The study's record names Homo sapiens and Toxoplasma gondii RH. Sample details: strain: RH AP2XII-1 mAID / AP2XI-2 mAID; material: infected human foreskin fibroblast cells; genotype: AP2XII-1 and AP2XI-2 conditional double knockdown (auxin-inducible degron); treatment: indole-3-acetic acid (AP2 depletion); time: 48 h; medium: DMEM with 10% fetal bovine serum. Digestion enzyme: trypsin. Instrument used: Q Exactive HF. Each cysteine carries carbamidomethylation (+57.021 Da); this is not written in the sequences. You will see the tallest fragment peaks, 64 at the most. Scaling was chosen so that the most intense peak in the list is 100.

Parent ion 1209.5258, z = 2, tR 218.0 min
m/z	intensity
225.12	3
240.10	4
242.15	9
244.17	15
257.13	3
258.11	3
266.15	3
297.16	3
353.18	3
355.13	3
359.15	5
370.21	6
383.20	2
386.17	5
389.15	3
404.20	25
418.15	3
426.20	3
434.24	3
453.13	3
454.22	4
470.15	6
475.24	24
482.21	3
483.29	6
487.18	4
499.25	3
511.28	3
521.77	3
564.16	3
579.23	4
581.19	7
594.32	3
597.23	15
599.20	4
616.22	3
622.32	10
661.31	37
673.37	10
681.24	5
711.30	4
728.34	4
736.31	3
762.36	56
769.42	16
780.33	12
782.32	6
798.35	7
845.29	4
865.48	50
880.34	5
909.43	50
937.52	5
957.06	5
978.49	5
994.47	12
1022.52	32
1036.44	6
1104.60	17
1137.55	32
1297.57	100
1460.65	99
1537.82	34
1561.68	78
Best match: LQQENDETYCDLFTWACPK [0.99]
Modifications: only the fixed ones
Formula: C105H152N26O36S2
Precursor mass error: +2.7 ppm
Cleavages seen: 14 of 18
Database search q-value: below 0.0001
Protein: Eukaryotic translation initiation factor 3 subunit L (BN1205_020700, B9PFX5)
Taxon: Toxoplasma gondii
Fragment annotation: 225.12 (b2-NH3) | 240.10 (int. QE-H2O) | 242.15 (b2) | 244.17 (y2) | 257.13 (int. QQ) | 258.11 (int. QE) | 353.18 (b3-NH3) | 370.21 (b3) | 389.15 (int. CDL) | 404.20 (y3) | 418.15 (int. WAC) | 475.24 (y4) | 487.18 (int. QEND) | 499.25 (b4) | 661.31 (y5) | 711.30 (b6-NH3) | 762.36 (y6) | 909.43 (y7) | 1022.52 (y8) | 1137.55 (y9) | 1297.57 (y10) | 1460.65 (y11) | 1561.68 (y12)